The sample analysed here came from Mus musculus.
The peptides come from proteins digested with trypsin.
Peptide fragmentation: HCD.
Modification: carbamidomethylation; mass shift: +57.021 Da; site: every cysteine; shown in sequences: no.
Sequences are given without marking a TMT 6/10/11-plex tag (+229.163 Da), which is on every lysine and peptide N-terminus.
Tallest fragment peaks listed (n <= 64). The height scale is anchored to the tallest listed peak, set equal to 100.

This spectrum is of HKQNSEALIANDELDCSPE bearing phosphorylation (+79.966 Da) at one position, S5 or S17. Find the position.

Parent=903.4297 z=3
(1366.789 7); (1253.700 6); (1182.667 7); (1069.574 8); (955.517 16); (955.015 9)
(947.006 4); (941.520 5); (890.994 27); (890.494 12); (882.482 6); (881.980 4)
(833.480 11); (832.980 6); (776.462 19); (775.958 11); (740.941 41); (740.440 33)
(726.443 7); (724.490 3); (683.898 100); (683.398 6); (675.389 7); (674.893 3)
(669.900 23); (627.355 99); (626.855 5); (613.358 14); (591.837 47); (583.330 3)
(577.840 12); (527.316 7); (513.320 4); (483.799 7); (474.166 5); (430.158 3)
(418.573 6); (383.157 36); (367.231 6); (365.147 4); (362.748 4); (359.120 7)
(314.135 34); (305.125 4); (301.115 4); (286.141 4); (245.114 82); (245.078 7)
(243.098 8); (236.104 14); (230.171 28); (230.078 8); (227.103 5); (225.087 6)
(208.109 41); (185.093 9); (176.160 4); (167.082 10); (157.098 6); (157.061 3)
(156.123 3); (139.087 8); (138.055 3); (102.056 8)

With the modification on S17 there is a fit to b6²⁺ at 591.837, b7²⁺ at 627.355 and b8²⁺ at 683.898; with it on S5 there is not. The site of modification is S17; the peptide is HKQNSEALIANDELDCS(ph)PE.

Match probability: 99%
Labelled peaks:
b8²⁺	683.898
b7²⁺	627.355
y2	245.114
b6²⁺	591.837
b9²⁺+i	740.941
y3-H3PO4	314.135
b9²⁺	740.440
intact tag	230.171
b10²⁺+i	776.462
b13²⁺+i	955.517
b12²⁺	890.494
b11²⁺+i	833.480
b10²⁺	775.958
b13²⁺	955.015
immonium E	102.056
int(ND)	230.078
b5²⁺	527.316
b4²⁺	483.799
b8	1366.789
int(DE)	245.078
b8-NH3²⁺	675.389
b6	1182.667
int(NDE)	359.120
b12-NH3²⁺+i	882.482
b7	1253.700
b1	367.231
b11²⁺	832.980
y2-H2O	227.103
y4-H3PO4	474.166
int(AND)	301.115
b12-NH3²⁺	881.980
b2²⁺	362.748
int(ANDE)	430.158
b2	724.490
b8-H2O²⁺	674.893